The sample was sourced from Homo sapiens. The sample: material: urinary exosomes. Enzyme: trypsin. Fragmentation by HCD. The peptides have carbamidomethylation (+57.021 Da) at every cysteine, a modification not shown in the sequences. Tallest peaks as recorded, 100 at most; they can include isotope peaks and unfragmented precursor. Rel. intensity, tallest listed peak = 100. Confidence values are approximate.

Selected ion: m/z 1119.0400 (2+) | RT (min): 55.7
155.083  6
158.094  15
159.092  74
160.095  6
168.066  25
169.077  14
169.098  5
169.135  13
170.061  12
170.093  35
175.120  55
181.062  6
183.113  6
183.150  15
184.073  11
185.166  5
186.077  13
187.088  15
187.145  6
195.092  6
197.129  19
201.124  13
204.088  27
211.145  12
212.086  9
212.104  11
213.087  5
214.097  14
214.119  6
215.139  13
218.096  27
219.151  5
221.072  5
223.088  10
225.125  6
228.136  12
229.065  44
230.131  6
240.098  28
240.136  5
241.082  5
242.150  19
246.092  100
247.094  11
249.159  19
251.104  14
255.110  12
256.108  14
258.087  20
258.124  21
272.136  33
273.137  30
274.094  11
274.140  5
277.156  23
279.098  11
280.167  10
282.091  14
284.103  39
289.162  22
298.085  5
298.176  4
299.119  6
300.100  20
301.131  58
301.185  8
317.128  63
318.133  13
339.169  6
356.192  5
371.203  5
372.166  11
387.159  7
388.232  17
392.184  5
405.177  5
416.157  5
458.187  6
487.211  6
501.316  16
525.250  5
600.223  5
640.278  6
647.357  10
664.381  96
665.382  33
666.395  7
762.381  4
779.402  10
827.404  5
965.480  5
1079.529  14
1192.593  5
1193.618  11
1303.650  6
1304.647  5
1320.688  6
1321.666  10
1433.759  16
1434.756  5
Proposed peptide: NMAWN[+0.9840]WIQLNWDYLVNR, fair, 70%; else NMAWNWIQLNWDYLVNR at M+1, speculative, 25%
Source protein: Glutamyl aminopeptidase (ENPEP, Q07075) | Protein positions: 865-881 | Precursor neutral mass: 2236.065 Da
Assignments (top candidate): y1-17 at 158.094, immonium W at 159.092, immonium W 13C at 160.095, y1 at 175.120, internal VN at 214.119, a2 at 218.096, internal LN at 228.136, b2-17 at 229.065, internal AW-28 at 230.131, internal IQ at 242.150, b2 at 246.092, b2 13C at 247.094, internal YL-28 at 249.159, internal DY-28 at 251.104, internal AW at 258.124, y2-17 at 272.136, internal NW-28 at 273.137, internal NW-28 13C at 274.140, internal YL at 277.156, internal DY at 279.098, y2 at 289.162, b3-18 at 299.119, b3-17 at 300.100, internal NW at 301.131, b3 at 317.128, b3 13C at 318.133, internal QLN at 356.192, y3-17 at 371.203, y3 at 388.232, internal DYL at 392.184, internal NWD at 416.157, y4 at 501.316, b5-18 at 600.223, y5-17 at 647.357, y5 at 664.381, y5 13C at 665.382, y6-17 at 762.381, y6 at 779.402, y7 at 965.480, y8 at 1079.529, y10-17 at 1303.650, y10-17 13C at 1304.647, y11 at 1433.759, y11 13C at 1434.756